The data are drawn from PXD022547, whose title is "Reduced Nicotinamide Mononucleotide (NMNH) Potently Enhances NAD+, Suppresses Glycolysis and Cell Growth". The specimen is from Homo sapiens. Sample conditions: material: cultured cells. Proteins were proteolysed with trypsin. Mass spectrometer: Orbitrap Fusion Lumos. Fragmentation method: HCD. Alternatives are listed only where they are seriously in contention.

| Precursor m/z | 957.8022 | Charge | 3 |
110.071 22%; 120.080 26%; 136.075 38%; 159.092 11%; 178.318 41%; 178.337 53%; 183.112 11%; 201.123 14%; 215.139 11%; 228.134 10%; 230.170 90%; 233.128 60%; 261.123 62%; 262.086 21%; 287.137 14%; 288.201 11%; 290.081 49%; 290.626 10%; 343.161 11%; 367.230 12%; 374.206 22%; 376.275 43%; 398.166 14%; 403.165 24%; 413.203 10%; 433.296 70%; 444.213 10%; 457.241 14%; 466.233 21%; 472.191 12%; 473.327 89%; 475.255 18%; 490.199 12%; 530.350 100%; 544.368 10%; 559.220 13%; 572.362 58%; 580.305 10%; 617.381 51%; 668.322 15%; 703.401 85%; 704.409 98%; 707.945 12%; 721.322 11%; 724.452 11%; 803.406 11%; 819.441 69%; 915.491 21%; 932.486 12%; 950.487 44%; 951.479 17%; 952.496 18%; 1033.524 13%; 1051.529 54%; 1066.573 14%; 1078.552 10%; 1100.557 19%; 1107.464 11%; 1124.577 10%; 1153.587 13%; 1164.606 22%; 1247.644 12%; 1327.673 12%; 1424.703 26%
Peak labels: 376.275 = y1 +K[+229.1629] | 473.327 = y2 +P | 530.350 = y3 +G | 617.381 = y4 +S | 704.409 = y5 +S | 819.441 = y6 +D | 950.487 = y7 +M | 1051.529 = y8 +T | 1164.606 = y9 +L | 1327.673 = y10 +Y | 290.081 = b2 +C[+57.0215]E | 403.165 = b3 +L | 490.199 = b4 +S | 1107.464 = b10 | 1033.524 = y8-H2O | 472.191 = b4-H2O | 559.220 = b5-H2O | 262.086 = a2 | 183.112 = int(LS-H2O) | 201.123 = int(LS) | 215.139 = int(LT) | 228.134 = int(VQ) | 233.128 = int(PY-CO) | 261.123 = int(PY) | 343.161 = int(DIN) | 374.206 = int(LPY) | 475.255 = int(PYLT) | 721.322 = int(PYLTMD) | 136.075 = Y immonium | 230.170 = whole tag
Proposed peptide: C[+57.0215]ELSSSVQTDINLPYLTMDSSGPK[+229.1629]
How sure: 0.99
PTMs: carbamidomethylation on C1 and a TMT 6/10/11-plex tag on K24
Chemical formula: C119[13C]4H200N29[15N]O44S2
Calculated mass: 2870.3881 Da
From protein: Stress-70 protein, mitochondrial (HSPA9, P38646)
Position in protein: 317-340